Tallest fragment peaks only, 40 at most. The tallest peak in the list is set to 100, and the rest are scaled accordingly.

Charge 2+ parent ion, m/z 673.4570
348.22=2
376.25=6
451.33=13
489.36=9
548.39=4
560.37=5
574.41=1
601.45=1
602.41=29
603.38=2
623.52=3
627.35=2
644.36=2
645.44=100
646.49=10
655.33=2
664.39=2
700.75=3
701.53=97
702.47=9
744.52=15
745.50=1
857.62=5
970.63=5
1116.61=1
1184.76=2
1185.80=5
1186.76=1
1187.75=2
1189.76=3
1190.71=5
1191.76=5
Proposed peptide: (tmtpro)-ALLVPPK(tmtpro), probability 99%
Calculated mass: 1344.8990 Da
Matched intensity: 87%
Bond coverage: 6 of 6
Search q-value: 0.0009
Taxon: Homo sapiens
Neutral mass: 1344.899 Da
Fragment assignments: y1 at 451.33, y2 at 548.39, y3 at 645.44, y4 at 744.52, y5 at 857.62, y6 at 970.63, b1 at 376.25, b2 at 489.36, b3 at 602.41, b4 at 701.53, a3 at 574.41, b3 iso1 at 603.38, y3 iso1 at 646.49, b4 iso1 at 702.47, y4 iso1 at 745.50

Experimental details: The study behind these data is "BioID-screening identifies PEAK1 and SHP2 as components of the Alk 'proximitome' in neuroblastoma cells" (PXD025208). Organism: Homo sapiens. Sample details: strain: neuroblastoma cell line expressing inducible ALK-BirA*; material: cells; extract: streptavidin pull-down of biotinylated proteins. The digesting enzyme was trypsin. Measured on Orbitrap Fusion Lumos (CID). Low-resolution MS/MS; allow 0.5 m/z on fragment masses.